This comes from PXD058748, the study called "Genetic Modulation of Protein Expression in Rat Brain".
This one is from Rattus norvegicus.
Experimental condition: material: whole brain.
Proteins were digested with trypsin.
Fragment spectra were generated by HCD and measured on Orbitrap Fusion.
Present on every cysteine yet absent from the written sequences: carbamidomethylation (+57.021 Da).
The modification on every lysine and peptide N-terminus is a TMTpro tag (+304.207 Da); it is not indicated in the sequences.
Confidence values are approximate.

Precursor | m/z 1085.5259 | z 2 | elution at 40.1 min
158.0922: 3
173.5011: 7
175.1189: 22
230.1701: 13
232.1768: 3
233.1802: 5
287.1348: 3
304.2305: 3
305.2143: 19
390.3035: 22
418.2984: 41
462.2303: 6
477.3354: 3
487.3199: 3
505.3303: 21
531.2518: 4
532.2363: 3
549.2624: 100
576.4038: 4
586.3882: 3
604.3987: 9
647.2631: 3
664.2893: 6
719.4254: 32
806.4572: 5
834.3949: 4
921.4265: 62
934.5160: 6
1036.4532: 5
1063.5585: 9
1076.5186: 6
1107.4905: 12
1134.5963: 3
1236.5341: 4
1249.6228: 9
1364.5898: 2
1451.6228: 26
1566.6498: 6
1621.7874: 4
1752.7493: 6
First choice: LSVDSQEADSGLDSGTER [confident]
Modified residues: only the fixed ones
Calculated monoisotopic mass: 2169.0358 Da
Explained intensity: 94%
Bonds covered: 14 of 17
Taxon: Rattus norvegicus
Measured neutral mass: 2169.037 Da
Residues whose order the peaks leave open: G11-L12, G15-E17
Annotated peaks: 158.0922 y1-NH3+ | 175.1189 y1+ | 287.1348 y2-NH3+ | 305.2143 cleaved tag | 390.3035 a1+ | 418.2984 b1+ | 462.2303 y4+ | 477.3354 a2+ | 487.3199 b2-H2O+ | 505.3303 b2+ | 531.2518 y5-H2O+ | 532.2363 y5-NH3+ | 549.2624 y5+ | 576.4038 a3+ | 586.3882 b3-H2O+ | 604.3987 b3+ | 647.2631 y6-NH3+ | 664.2893 y6+ | 719.4254 b4+ | 806.4572 b5+ | 834.3949 y8+ | 921.4265 y9+ | 934.5160 b6+ | 1036.4532 y10+ | 1063.5585 b7+ | 1076.5186 precursor-H2O++ | 1107.4905 y11+ | 1134.5963 b8+ | 1236.5341 y12+ | 1249.6228 b9+ | 1364.5898 y13+ | 1451.6228 y14+ | 1566.6498 y15+ | 1621.7874 b13+ | 1752.7493 y17+